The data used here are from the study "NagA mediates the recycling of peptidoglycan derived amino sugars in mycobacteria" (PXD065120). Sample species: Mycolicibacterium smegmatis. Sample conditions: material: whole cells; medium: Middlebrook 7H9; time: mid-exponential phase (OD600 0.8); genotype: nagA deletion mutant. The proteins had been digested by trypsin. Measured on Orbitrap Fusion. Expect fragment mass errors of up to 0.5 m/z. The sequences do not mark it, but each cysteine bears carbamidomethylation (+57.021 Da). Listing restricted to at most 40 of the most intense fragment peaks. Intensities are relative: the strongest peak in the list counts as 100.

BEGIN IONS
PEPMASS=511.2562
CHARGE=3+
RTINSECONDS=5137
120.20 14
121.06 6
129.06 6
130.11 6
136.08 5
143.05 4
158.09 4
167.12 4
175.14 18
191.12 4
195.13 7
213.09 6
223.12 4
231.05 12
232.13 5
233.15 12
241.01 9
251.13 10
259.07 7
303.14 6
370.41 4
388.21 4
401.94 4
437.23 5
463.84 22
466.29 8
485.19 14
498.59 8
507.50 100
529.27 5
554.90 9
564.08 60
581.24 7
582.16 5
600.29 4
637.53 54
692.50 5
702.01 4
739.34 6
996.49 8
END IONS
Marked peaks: 175.14: y1, 485.19: y3, 600.29: y4, 463.84: y7++, 507.50: y8++, 564.08: y9++, 637.53: y10++, 702.01: y11++, 259.07: b2, 158.09: y1-NH3, 739.34: y5-NH3, 996.49: y8-NH3, 554.90: y9-H2O++, 241.01: b2-H2O, 388.21: b3-H2O, 231.05: a2, 498.59: y8-H2O++ or y8-NH3++, 120.20: imm. F, 136.08: imm. Y
Proposed peptide: EEFLSGLRDYFR
Match confidence: almost certain, 99%
Modified residues: none | Chemical formula: C70H102N18O21 | Calculated monoisotopic mass: 1530.7467 Da | Precursor mass error: +0.1 ppm | Explained intensity: 75% | Bond coverage: 8 of 11 | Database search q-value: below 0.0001 | Protein: Aminopeptidase N (MSMEI_4573, I7FI17) | Protein positions: 406-417